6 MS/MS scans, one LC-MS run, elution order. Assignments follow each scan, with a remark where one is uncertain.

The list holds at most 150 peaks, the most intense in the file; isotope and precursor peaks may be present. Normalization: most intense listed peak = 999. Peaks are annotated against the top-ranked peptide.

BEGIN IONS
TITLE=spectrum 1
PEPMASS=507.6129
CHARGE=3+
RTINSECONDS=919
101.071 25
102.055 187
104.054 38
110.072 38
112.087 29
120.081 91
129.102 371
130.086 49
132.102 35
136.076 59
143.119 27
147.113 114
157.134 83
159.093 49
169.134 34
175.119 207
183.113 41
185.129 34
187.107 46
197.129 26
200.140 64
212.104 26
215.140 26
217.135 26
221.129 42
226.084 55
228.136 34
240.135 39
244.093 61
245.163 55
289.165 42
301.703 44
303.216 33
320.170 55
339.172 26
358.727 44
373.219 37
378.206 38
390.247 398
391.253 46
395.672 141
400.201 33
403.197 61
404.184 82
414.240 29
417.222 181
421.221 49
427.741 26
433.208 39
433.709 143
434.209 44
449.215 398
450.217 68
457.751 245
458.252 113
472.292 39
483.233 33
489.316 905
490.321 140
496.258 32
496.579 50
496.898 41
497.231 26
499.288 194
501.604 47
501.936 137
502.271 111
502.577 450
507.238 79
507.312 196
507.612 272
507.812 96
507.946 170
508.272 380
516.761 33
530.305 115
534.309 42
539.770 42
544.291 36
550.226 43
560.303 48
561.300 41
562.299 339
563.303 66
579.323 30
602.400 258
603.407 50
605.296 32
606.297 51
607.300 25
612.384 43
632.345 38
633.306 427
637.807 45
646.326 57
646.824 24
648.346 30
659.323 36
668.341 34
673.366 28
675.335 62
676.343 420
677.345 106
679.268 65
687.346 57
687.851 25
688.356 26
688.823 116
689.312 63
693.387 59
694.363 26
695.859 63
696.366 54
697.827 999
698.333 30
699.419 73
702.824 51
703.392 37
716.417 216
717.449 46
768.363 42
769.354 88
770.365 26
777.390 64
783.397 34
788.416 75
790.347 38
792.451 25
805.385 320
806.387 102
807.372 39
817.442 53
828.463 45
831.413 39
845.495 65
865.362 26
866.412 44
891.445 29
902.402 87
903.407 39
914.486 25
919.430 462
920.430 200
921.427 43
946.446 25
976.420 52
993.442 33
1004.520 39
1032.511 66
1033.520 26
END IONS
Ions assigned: y1 at 175.119, y2 at 303.216, y3 at 390.247, y4 at 489.316, y4^2 at 245.163, y5 at 602.400, y5^2 at 301.703, y6^2 at 358.727, b2 at 320.170, b3 at 449.215, b4 at 562.299, b5 at 676.343, b6 at 805.385, b6^2 at 403.197, b7 at 919.430, b8 at 1032.511, b8^2 at 516.761, y3-NH3 at 373.219, y4-NH3 at 472.292, y6-NH3 at 699.419, y7-NH3 at 828.463, y7-H2O^2 at 414.240, b4-H2O at 544.291, b5-NH3 at 659.323, b7-NH3 at 902.402, a3 at 421.221, a4 at 534.309, a5 at 648.346, a6 at 777.390, a8 at 1004.520, parent-H2O^3 at 501.604, parent-NH3^3 at 501.936, parent^3 at 507.612, int(VS) at 187.107, int(IN-CO) at 200.140, int(NE-H2O) at 226.084, int(IN) at 228.136, int(NE) at 244.093, imm. E at 102.055, imm. R-NH3 at 112.087, imm. Y at 136.076, y3 isotope at 391.253, b3 isotope at 450.217, y4 isotope at 490.321, parent-NH3^3 isotope at 502.271, parent^3 isotope at 507.946, b4 isotope at 563.303, y5 isotope at 603.407, b5 isotope at 677.345, b6 isotope at 806.387, b7-NH3 isotope at 903.407, b7 isotope at 920.430, b7 2nd isotope at 921.427, b8 isotope at 1033.520
Assignment: RYEINENIVSKR
How sure: uncertain, 50%
Other possibilities: RYELNENIVSKR - uncertain, 50%
These differ only by I and L, which have the same mass.

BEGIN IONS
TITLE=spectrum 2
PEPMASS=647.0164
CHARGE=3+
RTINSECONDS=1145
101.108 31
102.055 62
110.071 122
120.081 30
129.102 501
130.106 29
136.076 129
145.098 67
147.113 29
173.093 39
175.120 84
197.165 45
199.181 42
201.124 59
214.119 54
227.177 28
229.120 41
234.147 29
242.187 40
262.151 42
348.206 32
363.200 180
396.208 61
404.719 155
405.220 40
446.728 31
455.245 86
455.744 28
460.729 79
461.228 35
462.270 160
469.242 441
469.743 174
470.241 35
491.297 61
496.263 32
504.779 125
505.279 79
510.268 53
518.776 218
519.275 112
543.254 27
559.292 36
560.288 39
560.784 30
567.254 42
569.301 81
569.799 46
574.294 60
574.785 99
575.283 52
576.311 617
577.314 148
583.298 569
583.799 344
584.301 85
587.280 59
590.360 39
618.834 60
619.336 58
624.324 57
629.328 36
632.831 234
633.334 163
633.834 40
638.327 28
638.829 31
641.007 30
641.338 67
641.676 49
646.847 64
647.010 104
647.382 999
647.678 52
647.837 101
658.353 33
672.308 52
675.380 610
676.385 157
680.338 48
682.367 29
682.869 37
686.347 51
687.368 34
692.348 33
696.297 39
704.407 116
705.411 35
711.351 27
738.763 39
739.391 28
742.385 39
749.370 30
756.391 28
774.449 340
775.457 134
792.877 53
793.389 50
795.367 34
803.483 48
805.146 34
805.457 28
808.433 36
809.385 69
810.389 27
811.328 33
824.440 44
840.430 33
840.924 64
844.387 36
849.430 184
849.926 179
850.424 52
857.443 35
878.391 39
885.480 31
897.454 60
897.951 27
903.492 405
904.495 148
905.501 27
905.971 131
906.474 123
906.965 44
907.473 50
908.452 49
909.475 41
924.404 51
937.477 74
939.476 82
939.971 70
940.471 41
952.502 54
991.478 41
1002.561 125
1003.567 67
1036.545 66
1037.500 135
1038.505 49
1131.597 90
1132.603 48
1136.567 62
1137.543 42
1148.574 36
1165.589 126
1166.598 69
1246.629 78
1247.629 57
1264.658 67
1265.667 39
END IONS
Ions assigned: y1 at 147.113, y4 at 491.297, y5 at 590.360, y6 at 704.407, y7 at 803.483, y13^2 at 756.391, b2 at 227.177, b6 at 680.338, b7 at 809.385, b8 at 908.452, b9 at 1037.500, b10 at 1136.567, y1-H2O at 129.102, a2 at 199.181, parent-H2O^3 at 641.007, parent-NH3^3 at 641.338, imm. K at 101.108, imm. E at 102.055, imm. H at 110.071, y1-H2O isotope at 130.106, parent-NH3^3 isotope at 641.676, y6 isotope at 705.411, b7 isotope at 810.389, b9 isotope at 1038.505
Assignment: LLSNHDEVEVVNVTSRK
How sure: probable, 90%

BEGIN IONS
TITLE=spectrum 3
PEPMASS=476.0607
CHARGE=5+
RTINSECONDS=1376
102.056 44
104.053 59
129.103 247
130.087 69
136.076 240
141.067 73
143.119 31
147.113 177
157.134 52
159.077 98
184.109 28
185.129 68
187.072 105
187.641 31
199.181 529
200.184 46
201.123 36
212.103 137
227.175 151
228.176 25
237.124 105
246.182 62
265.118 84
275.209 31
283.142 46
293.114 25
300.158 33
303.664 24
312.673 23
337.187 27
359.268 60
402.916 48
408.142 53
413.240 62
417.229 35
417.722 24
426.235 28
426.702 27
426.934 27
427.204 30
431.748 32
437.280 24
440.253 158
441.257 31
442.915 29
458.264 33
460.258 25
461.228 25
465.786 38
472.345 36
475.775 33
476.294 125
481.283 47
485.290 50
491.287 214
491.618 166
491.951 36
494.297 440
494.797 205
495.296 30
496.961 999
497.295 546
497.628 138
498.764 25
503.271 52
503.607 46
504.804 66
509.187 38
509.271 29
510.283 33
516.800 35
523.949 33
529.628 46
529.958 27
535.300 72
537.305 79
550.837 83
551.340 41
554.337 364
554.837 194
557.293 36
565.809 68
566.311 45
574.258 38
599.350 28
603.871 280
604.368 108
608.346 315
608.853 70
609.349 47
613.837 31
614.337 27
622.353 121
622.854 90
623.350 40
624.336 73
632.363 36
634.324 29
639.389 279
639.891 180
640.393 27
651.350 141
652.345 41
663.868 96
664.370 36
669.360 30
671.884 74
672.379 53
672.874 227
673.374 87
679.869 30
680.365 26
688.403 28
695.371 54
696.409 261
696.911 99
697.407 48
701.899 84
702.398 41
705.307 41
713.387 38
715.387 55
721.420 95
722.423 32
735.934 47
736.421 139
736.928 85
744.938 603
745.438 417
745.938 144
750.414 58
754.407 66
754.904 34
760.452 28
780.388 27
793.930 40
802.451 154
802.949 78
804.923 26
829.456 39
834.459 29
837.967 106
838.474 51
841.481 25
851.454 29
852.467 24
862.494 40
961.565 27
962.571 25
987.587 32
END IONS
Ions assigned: y1 at 147.113, y2 at 275.209, y3^2 at 187.641, y5 at 632.363, y6 at 760.452, y7^2 at 437.280, y8^2 at 465.786, y9 at 987.587, y9^2 at 494.297, y10^2 at 550.837, y11^2 at 608.346, y12^2 at 672.874, y13^2 at 754.407, y13^3 at 503.271, y14^2 at 804.923, b4 at 458.264, b6 at 669.360, y1-H2O at 129.103, y1-NH3 at 130.087, y9-H2O^2 at 485.290, y11-H2O^2 at 599.350, y12-H2O^2 at 663.868, b4-H2O at 440.253, b5-H2O at 537.305, b6-H2O at 651.350, b7-H2O at 750.414, b8-H2O at 851.454, b8-H2O^2 at 426.235, a1 at 102.056, int(YED) at 408.142, int(TYED) at 509.187, imm. Y at 136.076, b4-H2O isotope at 441.257, y9^2 isotope at 494.797, y9^2 2nd isotope at 495.296, y13^3 isotope at 503.607, y10^2 isotope at 551.340, y11^2 isotope at 608.853, y11^2 2nd isotope at 609.349, y12-H2O^2 isotope at 664.370, y12^2 isotope at 673.374, y13^2 isotope at 754.904
Assignment: ETKVPNVTYEDIGGLKEEVKK
How sure: secure, 99%
Looks chimeric with: IIADPNAVVNRHEILVK, charge 4, m/z 476.03; its peaks: b2 at 227.175, y2 at 246.182, y3 at 359.268, b4 at 413.240, b6 at 624.336, b7 at 695.371

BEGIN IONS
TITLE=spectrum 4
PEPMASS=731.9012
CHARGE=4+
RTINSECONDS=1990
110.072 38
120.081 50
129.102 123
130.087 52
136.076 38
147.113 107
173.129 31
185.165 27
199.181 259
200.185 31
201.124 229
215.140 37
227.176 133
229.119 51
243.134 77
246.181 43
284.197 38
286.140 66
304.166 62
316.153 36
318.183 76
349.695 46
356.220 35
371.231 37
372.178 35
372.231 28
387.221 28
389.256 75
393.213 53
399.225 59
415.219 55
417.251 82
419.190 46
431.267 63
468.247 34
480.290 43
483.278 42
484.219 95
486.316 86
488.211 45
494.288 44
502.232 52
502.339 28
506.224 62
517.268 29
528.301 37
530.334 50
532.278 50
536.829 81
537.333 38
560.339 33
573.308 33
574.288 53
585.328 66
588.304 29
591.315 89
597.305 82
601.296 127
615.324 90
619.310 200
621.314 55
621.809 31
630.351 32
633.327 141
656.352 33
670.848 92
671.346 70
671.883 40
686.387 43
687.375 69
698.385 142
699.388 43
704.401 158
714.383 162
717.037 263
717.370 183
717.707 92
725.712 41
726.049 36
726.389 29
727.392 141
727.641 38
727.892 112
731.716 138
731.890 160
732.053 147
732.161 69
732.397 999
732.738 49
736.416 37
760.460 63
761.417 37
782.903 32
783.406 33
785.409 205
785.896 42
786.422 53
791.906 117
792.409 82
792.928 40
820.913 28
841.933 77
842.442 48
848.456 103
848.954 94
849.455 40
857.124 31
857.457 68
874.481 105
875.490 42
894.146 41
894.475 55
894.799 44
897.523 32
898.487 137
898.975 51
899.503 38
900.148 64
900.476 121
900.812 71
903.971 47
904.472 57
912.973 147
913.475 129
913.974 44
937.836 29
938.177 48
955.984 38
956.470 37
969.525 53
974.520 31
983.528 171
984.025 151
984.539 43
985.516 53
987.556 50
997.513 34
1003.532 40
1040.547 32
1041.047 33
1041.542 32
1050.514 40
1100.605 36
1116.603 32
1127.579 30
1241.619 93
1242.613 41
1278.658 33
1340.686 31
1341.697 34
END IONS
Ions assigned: y1 at 147.113, y2 at 246.181, y5 at 560.339, y7 at 760.460, y8 at 897.523, y10 at 1127.579, y11 at 1241.619, y11^2 at 621.314, y12 at 1340.686, y12^2 at 670.848, y13^2 at 727.392, y14^2 at 791.906, y15^2 at 848.456, y16^2 at 912.973, y17^2 at 969.525, y22^3 at 857.124, y23^3 at 900.148, y24^3 at 937.836, b2 at 227.176, b3 at 356.220, b8 at 987.556, b8^2 at 494.288, b11^2 at 671.883, b12^2 at 736.416, b15^2 at 899.503, y1-H2O at 129.102, y1-NH3 at 130.087, y14-H2O^2 at 782.903, y16-H2O^2 at 903.971, y16-NH3^2 at 904.472, a2 at 199.181, parent-NH3^4 at 727.641, int(IEK) at 371.231, int(ELE) at 372.178, imm. H at 110.072, imm. F at 120.081, a2 isotope at 200.185, y12^2 isotope at 671.346, parent-NH3^4 isotope at 727.892, y14-H2O^2 isotope at 783.406, y14^2 isotope at 792.409, y15^2 isotope at 848.954, y15^2 2nd isotope at 849.455, y22^3 isotope at 857.457, y23^3 isotope at 900.476, y23^3 2nd isotope at 900.812, y16^2 isotope at 913.475, y16^2 2nd isotope at 913.974, y24^3 isotope at 938.177, y11 isotope at 1242.613, y12 isotope at 1341.697
Assignment: IIEKNKNFIELELVNDDHSLSNLVK
How sure: secure, 99%
Looks chimeric with: DIGLIIHMSAGTSISPDPNKK, charge 3, m/z 732.06; its peaks: b2 at 229.119, b3 at 286.140, y3 at 389.256, b4 at 399.225, y6 at 698.385

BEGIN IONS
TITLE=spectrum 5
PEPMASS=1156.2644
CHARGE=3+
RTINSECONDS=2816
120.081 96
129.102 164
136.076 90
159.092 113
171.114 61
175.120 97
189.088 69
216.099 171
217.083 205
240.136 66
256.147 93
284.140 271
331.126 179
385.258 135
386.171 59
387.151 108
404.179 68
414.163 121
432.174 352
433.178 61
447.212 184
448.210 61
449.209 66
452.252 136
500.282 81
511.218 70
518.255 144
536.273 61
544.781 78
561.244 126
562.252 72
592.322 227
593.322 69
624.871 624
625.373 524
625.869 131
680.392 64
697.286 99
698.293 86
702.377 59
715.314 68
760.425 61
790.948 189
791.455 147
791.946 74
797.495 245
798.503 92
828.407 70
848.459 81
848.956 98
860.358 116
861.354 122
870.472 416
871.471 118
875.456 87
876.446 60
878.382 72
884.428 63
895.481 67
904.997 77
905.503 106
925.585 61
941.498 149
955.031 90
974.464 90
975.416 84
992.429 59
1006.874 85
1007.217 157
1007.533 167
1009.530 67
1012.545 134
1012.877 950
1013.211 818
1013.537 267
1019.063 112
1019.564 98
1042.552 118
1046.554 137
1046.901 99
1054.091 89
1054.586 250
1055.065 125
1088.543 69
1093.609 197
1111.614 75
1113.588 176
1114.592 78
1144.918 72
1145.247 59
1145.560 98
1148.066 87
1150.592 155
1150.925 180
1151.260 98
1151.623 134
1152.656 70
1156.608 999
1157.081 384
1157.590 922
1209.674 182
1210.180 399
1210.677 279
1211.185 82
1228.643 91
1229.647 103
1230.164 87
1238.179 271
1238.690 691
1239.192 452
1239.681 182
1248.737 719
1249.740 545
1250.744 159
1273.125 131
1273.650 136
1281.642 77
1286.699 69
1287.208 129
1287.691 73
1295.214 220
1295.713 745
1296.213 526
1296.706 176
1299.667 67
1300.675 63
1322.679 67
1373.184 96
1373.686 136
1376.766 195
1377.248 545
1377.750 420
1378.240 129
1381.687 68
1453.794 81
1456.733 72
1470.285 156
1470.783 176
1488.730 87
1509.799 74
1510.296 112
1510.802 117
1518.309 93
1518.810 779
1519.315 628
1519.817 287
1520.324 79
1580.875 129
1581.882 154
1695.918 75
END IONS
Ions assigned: y1 at 175.120, y3 at 385.258, y7 at 797.495, y8 at 925.585, y11 at 1248.737, y11^2 at 624.871, y14 at 1580.875, y14^2 at 790.948, y15 at 1695.918, y15^2 at 848.459, y16^2 at 904.997, y19^2 at 1054.091, y22^2 at 1209.674, y23^2 at 1238.179, y24^2 at 1295.214, y27^2 at 1518.309, b2 at 217.083, b3 at 331.126, b4 at 432.174, b6 at 715.314, b7 at 878.382, b8 at 992.429, y12-NH3^2 at 680.392, y21-NH3^2 at 1152.656, y24-NH3^2 at 1286.699, y27-NH3^2 at 1509.799, b4-H2O at 414.163, b5-H2O at 511.218, b6-H2O at 697.286, b7-H2O at 860.358, b7-NH3 at 861.354, a2 at 189.088, a4 at 404.179, parent-NH3^3 at 1150.592, int(PPEK) at 452.252, int(PWYN) at 561.244, imm. F at 120.081, imm. Y at 136.076, imm. W at 159.092, b4 isotope at 433.178, int(PWYN) isotope at 562.252, y11^2 isotope at 625.373, y11^2 2nd isotope at 625.869, b6-H2O isotope at 698.293, y14^2 isotope at 791.455, y7 isotope at 798.503, y15^2 isotope at 848.956, y16^2 isotope at 905.503, parent-NH3^3 isotope at 1150.925, parent-NH3^3 2nd isotope at 1151.260, y22^2 isotope at 1210.180, y22^2 2nd isotope at 1210.677, y22^2 3rd isotope at 1211.185, y23^2 isotope at 1238.690, y23^2 2nd isotope at 1239.192, y11 isotope at 1249.740, y11 2nd isotope at 1250.744, y24-NH3^2 isotope at 1287.208, y27-NH3^2 isotope at 1510.296, y27-NH3^2 2nd isotope at 1510.802, y14 isotope at 1581.882
Assignment: SENTPWYNGPTLAQVIDGFQPPEKPTTLPLR
How sure: secure, 99%

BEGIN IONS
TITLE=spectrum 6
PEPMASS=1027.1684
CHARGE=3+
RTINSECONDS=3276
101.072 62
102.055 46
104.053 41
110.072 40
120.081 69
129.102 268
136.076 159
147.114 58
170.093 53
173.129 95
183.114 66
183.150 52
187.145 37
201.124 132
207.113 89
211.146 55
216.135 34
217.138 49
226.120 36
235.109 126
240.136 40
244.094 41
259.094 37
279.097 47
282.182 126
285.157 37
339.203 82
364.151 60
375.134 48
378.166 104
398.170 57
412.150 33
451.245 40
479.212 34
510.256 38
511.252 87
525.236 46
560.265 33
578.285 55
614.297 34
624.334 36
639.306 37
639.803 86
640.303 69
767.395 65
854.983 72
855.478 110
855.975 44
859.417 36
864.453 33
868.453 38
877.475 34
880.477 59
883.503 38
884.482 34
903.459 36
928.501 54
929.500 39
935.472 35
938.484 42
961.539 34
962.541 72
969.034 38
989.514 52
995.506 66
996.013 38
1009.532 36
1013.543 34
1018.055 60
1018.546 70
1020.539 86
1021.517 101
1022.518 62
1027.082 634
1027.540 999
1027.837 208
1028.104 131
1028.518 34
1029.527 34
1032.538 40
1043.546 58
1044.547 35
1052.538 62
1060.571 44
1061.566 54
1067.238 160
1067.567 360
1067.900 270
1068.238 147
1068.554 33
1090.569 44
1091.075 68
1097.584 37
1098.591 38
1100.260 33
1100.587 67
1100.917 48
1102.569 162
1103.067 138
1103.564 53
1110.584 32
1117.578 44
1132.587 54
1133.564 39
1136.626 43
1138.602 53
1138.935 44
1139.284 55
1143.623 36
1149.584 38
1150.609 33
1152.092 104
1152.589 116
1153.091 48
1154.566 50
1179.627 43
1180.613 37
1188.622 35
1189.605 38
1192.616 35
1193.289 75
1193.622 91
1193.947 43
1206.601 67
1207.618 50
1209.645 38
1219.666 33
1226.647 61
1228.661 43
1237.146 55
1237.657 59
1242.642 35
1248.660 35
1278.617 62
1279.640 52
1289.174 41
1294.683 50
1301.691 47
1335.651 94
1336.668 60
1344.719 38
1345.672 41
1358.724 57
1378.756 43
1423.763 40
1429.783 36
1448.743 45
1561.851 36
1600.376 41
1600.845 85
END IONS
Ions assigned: y4 at 510.256, y5 at 639.306, y6 at 767.395, y7 at 880.477, y8 at 1043.546, y9 at 1206.601, y10 at 1335.651, y11 at 1448.743, y15^2 at 938.484, y16^2 at 995.506, y18^2 at 1102.569, y19^2 at 1152.092, y21^2 at 1237.146, b2 at 235.109, b3 at 364.151, y9-NH3 at 1189.605, y21-NH3^2 at 1228.661, a2 at 207.113, parent-NH3^3 at 1021.517, int(NGL) at 285.157, imm. Q at 101.072, imm. E at 102.055, imm. F at 120.081, imm. Y at 136.076, y16^2 isotope at 996.013, y8 isotope at 1044.547, y18^2 isotope at 1103.067, y18^2 2nd isotope at 1103.564, y19^2 isotope at 1152.589, y19^2 2nd isotope at 1153.091, y21^2 isotope at 1237.657
Assignment: YAEENGLVTINGQELIEYYLKEFSKE
How sure: probable, 90%

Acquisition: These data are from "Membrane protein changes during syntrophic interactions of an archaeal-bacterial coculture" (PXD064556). The study covers Nitratidesulfovibrio vulgaris str. Hildenborough and Methanococcus maripaludis S2. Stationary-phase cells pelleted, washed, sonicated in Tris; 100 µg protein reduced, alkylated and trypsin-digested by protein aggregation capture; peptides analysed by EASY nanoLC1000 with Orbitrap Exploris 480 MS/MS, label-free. The sample: treatment: monoculture; material: whole cells; medium: CCMA medium, anaerobic, 37 °C; time: stationary phase. Protease for the digest: trypsin. Setup: Orbitrap Exploris 480, HCD.